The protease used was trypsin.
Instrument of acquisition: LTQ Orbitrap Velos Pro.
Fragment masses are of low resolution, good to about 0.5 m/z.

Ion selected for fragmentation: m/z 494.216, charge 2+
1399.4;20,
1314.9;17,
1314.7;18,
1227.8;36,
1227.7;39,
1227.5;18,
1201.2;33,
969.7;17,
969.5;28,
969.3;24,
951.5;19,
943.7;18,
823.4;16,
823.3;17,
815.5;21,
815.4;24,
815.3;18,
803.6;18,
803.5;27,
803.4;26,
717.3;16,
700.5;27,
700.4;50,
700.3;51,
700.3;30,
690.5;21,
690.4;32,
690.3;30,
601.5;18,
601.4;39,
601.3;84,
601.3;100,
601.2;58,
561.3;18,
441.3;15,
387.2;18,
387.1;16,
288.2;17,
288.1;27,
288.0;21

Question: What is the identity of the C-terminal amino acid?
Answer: Lysine (K)

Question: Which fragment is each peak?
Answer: {"441.3": "y_3", "601.3": "y_4", "700.3": "y_5", "815.4": "y_6", "288.1": "b_3", "387.2": "b_4", "823.3": "b_7-H2O"}

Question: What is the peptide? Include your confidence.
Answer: {"DGDVC[Carbamidomethyl]FFK": "very high"}

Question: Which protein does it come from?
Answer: Ribosome-binding ATPase YchF (ychF, A0AAE2JSX9, Mycoplasma mycoides), residues 354 to 361.

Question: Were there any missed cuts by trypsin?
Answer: No missed cleavages.